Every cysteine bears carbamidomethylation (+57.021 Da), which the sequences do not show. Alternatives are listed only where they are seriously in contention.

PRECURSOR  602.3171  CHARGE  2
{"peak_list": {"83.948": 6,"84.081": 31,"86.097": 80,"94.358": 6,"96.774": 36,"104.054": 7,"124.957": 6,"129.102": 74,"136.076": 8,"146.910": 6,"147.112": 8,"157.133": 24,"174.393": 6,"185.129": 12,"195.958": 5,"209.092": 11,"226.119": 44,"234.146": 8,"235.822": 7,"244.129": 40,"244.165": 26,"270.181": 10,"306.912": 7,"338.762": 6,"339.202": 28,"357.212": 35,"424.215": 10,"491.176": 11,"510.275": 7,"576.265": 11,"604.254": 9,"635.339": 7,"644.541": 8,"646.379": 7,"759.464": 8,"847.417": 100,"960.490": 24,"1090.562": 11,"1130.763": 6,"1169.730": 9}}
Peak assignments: y1 147.112; y2 244.165; y5 635.339; y7 847.417; y7^2+ 424.215; b2 244.129; b3 357.212; y1-H2O 129.102; b2-H2O 226.119; b3-H2O 339.202; int(PDYD) 491.176; imm(K-NH3) 84.081; imm(L/I) 86.097; imm(Y) 136.076
Plausible peptides: {"DKLPDYDLPK": "99%"}
Modified residues: none | Chemical formula: C55H86N12O18 | Bonds covered: 5 of 9 | Protein match: Amidase enhancer (lytB, Q02113) | Location: 216-225 | Order not fixed by the main ion series: D1-K2, P4-D5, Y6-L8

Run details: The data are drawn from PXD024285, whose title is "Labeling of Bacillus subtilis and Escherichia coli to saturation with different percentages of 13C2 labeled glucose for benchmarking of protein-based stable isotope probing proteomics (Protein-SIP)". Organisms in this study: Escherichia coli and Bacillus subtilis subsp. subtilis 6051-HGW. Sample conditions: strain: ATCC 6051; material: cells; medium: Bacillus minimal medium with glucose; treatment: glucose-2-13C labeling; dose: 0% 13C2 glucose (natural abundance). The digest was prepared with trypsin. Note that the data were acquired on Q Exactive Plus with HCD fragmentation.